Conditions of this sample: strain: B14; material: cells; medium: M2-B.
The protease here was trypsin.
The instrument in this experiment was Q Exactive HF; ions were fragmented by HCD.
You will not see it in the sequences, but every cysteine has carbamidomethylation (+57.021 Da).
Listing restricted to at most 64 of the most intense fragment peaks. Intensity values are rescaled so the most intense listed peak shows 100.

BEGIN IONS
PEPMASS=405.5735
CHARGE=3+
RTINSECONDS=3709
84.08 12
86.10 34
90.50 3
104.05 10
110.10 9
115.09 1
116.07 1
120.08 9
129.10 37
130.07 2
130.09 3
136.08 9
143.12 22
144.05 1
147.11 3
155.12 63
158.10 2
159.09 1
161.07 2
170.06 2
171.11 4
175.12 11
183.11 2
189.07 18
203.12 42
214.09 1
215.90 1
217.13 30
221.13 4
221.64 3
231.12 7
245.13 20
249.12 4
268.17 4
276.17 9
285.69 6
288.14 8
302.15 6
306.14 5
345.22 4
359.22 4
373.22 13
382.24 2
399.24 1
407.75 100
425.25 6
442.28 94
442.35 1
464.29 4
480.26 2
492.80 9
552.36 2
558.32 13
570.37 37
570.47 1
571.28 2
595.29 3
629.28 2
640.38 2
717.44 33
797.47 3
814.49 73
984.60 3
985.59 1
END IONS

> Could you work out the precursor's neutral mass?
The expression (m/z − 1.00728) × 3 evaluates to 1213.699 Da.

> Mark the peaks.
[(175.12, "y1"), (345.22, "y3"), (442.28, "y4"), (221.64, "y4++"), (570.37, "y5"), (285.69, "y5++"), (717.44, "y6"), (359.22, "y6++"), (814.49, "y7"), (407.75, "y7++"), (464.29, "y8++"), (984.60, "y9"), (492.80, "y9++"), (558.32, "y10++"), (231.12, "b2"), (288.14, "b3"), (425.25, "y4-NH3"), (797.47, "y7-NH3"), (399.24, "y7-NH3++"), (480.26, "b5-H2O"), (203.12, "a2"), (143.12, "internal GL-CO"), (161.07, "internal MG-CO"), (171.11, "internal GL"), (189.07, "internal MG"), (217.13, "internal PF-CO"), (245.13, "internal PF"), (268.17, "internal GLP"), (276.17, "internal FK"), (302.15, "internal MGL"), (373.22, "internal PFK"), (640.38, "internal PFKPGI"), (84.08, "imm. K-NH3"), (86.10, "imm. L/I"), (104.05, "imm. M"), (120.08, "imm. F")]

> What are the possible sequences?
VMGLPFKPGIR
Chance of being right: 0.99